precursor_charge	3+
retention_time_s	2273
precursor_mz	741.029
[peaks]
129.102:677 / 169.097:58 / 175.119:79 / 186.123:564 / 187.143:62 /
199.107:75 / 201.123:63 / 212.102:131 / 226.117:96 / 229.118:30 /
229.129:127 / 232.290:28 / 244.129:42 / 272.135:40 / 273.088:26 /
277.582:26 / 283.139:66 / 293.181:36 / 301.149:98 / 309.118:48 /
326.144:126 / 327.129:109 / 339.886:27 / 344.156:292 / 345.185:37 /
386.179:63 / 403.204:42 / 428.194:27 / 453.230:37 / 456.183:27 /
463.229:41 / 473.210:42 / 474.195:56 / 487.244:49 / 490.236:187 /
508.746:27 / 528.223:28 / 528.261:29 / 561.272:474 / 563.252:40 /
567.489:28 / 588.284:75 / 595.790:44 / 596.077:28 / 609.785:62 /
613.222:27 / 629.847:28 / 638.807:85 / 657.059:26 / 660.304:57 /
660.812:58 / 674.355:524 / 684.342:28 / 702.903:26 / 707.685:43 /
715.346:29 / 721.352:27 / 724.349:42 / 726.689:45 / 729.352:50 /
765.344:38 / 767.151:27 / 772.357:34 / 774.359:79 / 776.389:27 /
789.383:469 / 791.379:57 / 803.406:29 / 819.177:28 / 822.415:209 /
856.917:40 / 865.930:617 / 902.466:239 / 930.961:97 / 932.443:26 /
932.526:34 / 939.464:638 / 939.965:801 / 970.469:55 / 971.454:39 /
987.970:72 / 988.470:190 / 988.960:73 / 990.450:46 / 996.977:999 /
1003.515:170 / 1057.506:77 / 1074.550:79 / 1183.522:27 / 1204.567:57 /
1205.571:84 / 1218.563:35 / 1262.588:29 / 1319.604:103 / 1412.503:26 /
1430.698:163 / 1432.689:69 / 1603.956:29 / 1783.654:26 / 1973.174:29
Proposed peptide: (+43.01)-GKDFSGRPQMATLDIASNNR (99%)
PTMs: carbamylation on the N-terminus
Molecular formula: C91H149N31O32S
Share of listed intensity explained: 69%
Backbone bonds with an ion: 16 of 19
Organism: Homo sapiens
Order not fixed by the main ion series: G6-R7, P8-Q9
Annotated peaks: y1 (175.119) | y3 (403.204) | y4 (490.236) | y5 (561.272) | y6 (674.355) | y7 (789.383) | y8 (902.466) | y9 (1003.515) | y10 (1074.550) | y13 (1430.698) | y15^2 (822.415) | y16^2 (865.930) | y17^2 (939.464) | y18^2 (996.977) | y19^3 (707.685) | b2 (229.129) | b3 (344.156) | b7 (791.379) | b9^2 (508.746) | b11 (1218.563) | b11^2 (609.785) | b12 (1319.604) | b12^2 (660.304) | b13 (1432.689) | b14^2 (774.359) | y2-NH3 (272.135) | y3-NH3 (386.179) | y7-NH3 (772.357) | y16-H2O^2 (856.917) | y18-H2O^2 (987.970) | y18-NH3^2 (988.470) | b2-NH3 (212.102) | b3-H2O (326.144) | b3-NH3 (327.129) | b4-H2O (473.210) | b4-NH3 (474.195) | internal-LD-CO (201.123) | internal-PQ (226.117) | internal-LD (229.118) | internal-KD (244.129) | internal-PQMA (428.194) | b12^2 13C (660.812) | y17^2 13C (939.965)

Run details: The sample was obtained from Homo sapiens. Sample details: clinical group: histologically normal; time: fetal; material: testis; extract: basic reversed-phase peptide fractionation; method: basic reversed-phase fractionation, LTQ Orbitrap Elite; fraction: 04. Proteolytic enzyme: trypsin. Which fragmentation method? HCD.